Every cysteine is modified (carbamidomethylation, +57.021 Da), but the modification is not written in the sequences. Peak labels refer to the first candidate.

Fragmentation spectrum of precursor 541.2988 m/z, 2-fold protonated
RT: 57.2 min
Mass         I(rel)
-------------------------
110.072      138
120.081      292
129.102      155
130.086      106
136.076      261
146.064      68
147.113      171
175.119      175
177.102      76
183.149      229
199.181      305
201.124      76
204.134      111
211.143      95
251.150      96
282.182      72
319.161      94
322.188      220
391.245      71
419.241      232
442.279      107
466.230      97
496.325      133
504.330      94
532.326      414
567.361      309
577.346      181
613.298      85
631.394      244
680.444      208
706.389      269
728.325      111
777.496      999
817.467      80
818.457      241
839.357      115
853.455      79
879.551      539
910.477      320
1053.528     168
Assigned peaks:
- y1+ +K, 147.113
- y4+ +HLV, 496.325
- y5+ +A, 567.361
- y6+ +I, 680.444
- y7+ +P, 777.496
- y1-H2O+, 129.102
- y1-NH3+, 130.086
- a1+, 146.064
- internal-PIA, 282.182
- internal-IAH, 322.188
- internal-PIAH, 419.241
- internal-PIAHL, 532.326
- internal-PIAHLV, 631.394
- immonium H, 110.072
Top candidate: (+42.01)-MMPIAHLVK (confident)
Modified residues: acetylation on the N-terminus | Molecular formula: C49H84N12O11S2 | Share of listed intensity explained: 44% | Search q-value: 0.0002 | From protein: CDGSH iron-sulfur domain-containing protein 2 homologue (410636, A0A7M7GMV3) | Location: 1-9 | Taxon: Apis mellifera | Measured neutral mass: 1080.583 Da | Residues the ladder does not order: M1-M2, H6-V8
Likely co-fragmented peptide: ATGFEAFLAR (2+, m/z 541.78): y1+ 175.119, y5+ 577.346, y6+ 706.389, y7+ 853.455, y8+ 910.477

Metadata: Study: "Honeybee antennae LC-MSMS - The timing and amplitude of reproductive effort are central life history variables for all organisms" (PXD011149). Sample: Apis mellifera. The study asks why honey bees selected for royal jelly production raise far more queens, focusing on sensory differences in nurse bees. Antennal proteomes of nurse bees from unselected Italian bees and royal jelly bees (3 colonies each) were compared by label-free quantification. Protease: trypsin. Run on Q Exactive.